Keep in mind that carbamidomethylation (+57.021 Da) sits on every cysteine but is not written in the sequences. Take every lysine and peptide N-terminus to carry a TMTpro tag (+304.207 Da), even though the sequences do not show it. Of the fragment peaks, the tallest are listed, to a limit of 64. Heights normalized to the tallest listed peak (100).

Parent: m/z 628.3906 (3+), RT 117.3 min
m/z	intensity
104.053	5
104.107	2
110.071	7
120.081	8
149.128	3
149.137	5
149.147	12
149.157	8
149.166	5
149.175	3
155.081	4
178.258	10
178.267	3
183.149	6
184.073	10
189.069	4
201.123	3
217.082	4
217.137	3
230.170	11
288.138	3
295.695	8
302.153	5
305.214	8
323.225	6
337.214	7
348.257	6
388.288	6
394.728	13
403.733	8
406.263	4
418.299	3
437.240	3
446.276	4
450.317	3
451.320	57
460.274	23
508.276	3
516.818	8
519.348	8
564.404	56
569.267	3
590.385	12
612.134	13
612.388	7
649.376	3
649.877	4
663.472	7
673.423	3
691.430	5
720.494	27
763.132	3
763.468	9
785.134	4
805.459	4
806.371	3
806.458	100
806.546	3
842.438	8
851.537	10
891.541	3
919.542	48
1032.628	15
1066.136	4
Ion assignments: {"y1": 451.320, "y2": 564.404, "y3": 663.472, "y4": 720.494, "y5": 851.537, "b1": 406.263, "b2": 519.348, "b3": 590.385, "b4": 691.430, "b5": 806.458, "b6": 919.542, "b7": 1032.628, "b4-H2O": 673.423, "a6": 891.541, "int(MG)": 189.069, "int(TD)": 217.082, "int(MGV)": 288.138, "int(LMG)": 302.153, "M immonium": 104.053, "cleaved tag": 305.214}
Proposed sequence: TLATDILMGVLK (confidence 0.99)
PTMs: only the fixed ones
Calculated monoisotopic mass: 1882.1459 Da
Explained intensity: 59%
Taxon: Mus musculus
Precursor neutral mass: 1882.150 Da
Stretches of unproven order: none

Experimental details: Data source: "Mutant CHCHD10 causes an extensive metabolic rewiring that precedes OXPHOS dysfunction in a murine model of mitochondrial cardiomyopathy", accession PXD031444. The origin of the sample is Mus musculus. Sample conditions: material: heart. The digest was prepared with trypsin. MS2 spectra: HCD, acquired on Orbitrap Fusion Lumos.